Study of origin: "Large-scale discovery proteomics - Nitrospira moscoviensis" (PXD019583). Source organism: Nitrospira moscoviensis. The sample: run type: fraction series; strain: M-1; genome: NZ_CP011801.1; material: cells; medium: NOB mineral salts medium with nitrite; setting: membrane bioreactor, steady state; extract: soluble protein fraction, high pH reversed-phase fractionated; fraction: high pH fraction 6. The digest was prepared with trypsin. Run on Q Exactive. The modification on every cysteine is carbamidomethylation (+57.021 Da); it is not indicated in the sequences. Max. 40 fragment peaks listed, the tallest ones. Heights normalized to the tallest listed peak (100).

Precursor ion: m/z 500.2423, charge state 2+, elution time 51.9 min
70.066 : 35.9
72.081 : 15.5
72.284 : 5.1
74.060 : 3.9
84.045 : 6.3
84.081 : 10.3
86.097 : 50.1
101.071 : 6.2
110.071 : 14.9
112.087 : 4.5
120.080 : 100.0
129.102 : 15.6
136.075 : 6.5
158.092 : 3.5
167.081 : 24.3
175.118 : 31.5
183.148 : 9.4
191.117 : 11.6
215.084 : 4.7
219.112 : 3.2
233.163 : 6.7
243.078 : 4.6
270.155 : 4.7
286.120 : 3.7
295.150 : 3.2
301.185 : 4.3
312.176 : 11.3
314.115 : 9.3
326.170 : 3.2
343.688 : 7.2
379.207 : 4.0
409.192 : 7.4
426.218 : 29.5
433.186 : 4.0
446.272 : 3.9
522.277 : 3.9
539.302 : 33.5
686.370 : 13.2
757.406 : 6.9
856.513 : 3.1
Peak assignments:
  84.045 a1
  86.097 L/I immonium
  101.071 Q immonium
  110.071 H immonium
  112.087 R-NH3 immonium
  120.080 F immonium
  158.092 y1-NH3
  175.118 y1
  191.117 internal-AF-CO
  215.084 a2
  219.112 internal-AF
  243.078 b2
  270.155 y4^2
  286.120 a3
  295.150 y2-NH3
  312.176 y2
  314.115 b3
  343.688 y5^2
  379.207 y6^2
  409.192 y3-NH3
  426.218 y3
  522.277 y4-NH3
  539.302 y4
  686.370 y5
  757.406 y6
Ranking: {"(-17.03)-QMAFLNHR": "firm, 99%"}
PTMs: cyclisation to pyroglutamate on the N-terminus
Elemental formula: C44H66N14O11S
Explained intensity: 71%
Protein: Putative Ubiquinone/menaquinone biosynthesis methyltransferase UbiE (NITMOv2_4119, A0A0K2GHU6)
Residues: 35-42